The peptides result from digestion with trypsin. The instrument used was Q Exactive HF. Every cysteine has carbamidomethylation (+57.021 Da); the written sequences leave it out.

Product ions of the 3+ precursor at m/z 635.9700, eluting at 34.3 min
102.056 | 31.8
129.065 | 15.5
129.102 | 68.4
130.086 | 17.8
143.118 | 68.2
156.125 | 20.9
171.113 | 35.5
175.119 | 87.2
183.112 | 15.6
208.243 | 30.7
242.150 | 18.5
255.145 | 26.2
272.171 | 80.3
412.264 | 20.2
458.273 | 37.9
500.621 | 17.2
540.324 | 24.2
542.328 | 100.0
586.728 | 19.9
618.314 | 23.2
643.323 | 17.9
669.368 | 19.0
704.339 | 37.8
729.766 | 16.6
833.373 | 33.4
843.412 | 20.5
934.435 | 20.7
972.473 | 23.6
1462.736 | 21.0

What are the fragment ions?
102.06 imm E | 175.12 y1 | 255.15 y2-NH3 | 272.17 y2 | 412.26 b4 | 458.27 y4 | 540.32 b5 | 669.37 b6 | 704.34 y6 | 833.37 y7 | 934.44 y8 | 972.47 b9

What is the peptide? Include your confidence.
* RLAAQESSETEDMSVPR	almost certain

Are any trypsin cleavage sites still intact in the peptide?
Yes: after R1 (1 in all).